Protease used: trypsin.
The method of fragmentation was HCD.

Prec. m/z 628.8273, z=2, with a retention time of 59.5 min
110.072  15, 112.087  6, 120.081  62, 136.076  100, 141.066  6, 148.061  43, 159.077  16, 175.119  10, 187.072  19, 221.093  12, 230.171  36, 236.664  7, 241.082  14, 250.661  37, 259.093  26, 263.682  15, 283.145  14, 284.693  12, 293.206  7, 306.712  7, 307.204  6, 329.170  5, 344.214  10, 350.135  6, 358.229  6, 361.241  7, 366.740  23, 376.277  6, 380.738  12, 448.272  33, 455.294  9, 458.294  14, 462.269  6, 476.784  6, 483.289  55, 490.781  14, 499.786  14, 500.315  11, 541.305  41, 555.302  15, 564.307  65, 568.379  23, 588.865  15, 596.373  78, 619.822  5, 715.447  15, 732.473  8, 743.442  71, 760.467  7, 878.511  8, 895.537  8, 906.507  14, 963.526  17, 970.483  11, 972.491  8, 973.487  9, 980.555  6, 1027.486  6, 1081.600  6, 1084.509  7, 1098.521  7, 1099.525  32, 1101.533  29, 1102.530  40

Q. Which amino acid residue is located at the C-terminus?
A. Glutamate (E)

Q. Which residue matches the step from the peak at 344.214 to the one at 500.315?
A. The separation is 156.101, consistent with arginine (R) at residue mass 156.101.

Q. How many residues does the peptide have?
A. The peptide is 8 residues long.

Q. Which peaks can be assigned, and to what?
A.
m/z 112.087: imm. R-17
m/z 120.081: imm. F
m/z 136.076: imm. Y
m/z 148.061: y1
m/z 159.077: int(GE-28)
m/z 187.072: int(GE)
m/z 221.093: int(YG)
m/z 230.171: whole tag
m/z 259.093: y2-18
m/z 344.214: b1
m/z 350.135: int(YGE)
m/z 380.738: b4^2+
m/z 462.269: b5^2+
m/z 483.289: b2-17
m/z 490.781: b6^2+
m/z 500.315: b2
m/z 555.302: b7^2+
m/z 596.373: b3-17
m/z 619.822: p-18^2+
m/z 732.473: a4
m/z 743.442: b4-17
m/z 760.467: b4
m/z 906.507: b5-17
m/z 963.526: b6-17
m/z 980.555: b6

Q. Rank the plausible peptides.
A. (+229.16)-NRIFYGEE
P(correct): 99%

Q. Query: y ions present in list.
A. y1.

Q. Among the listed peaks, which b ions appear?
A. b1, b2, b4, b5, b6 and b7.

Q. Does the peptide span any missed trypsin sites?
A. 1 in total, after R2.